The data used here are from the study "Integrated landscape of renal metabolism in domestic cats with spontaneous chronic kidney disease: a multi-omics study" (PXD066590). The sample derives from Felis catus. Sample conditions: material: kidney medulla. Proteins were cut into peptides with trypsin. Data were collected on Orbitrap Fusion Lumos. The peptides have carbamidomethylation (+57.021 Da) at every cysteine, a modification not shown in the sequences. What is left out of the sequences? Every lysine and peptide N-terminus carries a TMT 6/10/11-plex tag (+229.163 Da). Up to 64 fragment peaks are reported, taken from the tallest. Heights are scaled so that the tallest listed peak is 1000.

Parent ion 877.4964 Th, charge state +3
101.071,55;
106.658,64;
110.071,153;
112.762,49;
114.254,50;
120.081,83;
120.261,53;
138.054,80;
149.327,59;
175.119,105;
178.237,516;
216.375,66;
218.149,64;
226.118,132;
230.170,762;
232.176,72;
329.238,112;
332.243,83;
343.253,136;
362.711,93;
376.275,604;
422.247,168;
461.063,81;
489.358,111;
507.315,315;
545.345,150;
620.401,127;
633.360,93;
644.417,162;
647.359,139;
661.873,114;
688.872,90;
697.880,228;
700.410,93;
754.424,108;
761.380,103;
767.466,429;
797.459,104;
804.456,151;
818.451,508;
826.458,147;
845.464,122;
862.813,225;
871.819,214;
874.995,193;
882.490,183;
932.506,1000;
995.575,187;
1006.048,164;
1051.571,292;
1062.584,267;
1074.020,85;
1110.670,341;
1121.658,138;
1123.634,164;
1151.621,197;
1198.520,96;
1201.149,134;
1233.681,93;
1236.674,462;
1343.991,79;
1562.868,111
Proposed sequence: VQTERPQPQTLQLDFLMK [firm]
Modified residues: only the fixed ones
Elemental formula: C112[13C]8H198N28[15N]2O33S
Precursor mass error: +0.2 ppm
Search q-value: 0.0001
Neutral mass: 2629.467 Da
Residues whose order the peaks leave open: Q2-R5, P6-Q7, P8-Q9
What each peak is: 101.07: immonium Q | 120.08: immonium F | 226.12: internal PQ | 230.17: tag ion | 329.24: b(1) | 376.28: y(1) | 422.25: b(5) 2+ | 507.32: y(2) | 620.40: y(3) | 647.36: b(9) 2+ | 688.87: b(10)-H2O 2+ | 697.88: b(10) 2+ | 754.42: b(11) 2+ | 767.47: y(4) | 818.45: b(12) 2+ | 826.46: b(5)-NH3 | 871.82: precursor-NH3 3+ | 875.00: b(13) 2+ | 882.49: y(5) | 932.51: b(14) 2+ | 995.58: y(6) | 1006.05: b(15) 2+ | 1051.57: b(7)-NH3 | 1062.58: b(16) 2+ | 1123.63: y(7) | 1151.62: y(17) 2+ | 1562.87: y(11)